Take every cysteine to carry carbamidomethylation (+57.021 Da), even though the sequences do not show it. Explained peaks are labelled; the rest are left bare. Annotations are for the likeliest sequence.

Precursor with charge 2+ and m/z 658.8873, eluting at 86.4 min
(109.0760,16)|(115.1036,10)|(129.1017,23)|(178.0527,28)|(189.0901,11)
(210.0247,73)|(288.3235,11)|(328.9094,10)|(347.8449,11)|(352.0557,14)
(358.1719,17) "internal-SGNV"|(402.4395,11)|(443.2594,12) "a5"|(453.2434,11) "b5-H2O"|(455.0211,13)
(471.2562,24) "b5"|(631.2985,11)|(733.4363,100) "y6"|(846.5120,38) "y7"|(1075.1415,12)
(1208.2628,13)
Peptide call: LSGNVIPFVKSR, 60%; none of these, 40%
Neutral mass: 1315.760 Da

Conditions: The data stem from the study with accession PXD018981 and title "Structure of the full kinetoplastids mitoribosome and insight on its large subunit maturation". Species in the dataset: Leishmania tarentolae and Trypanosoma cruzi cruzi. Proteolytic enzyme: trypsin. Spectrometer: Q Exactive.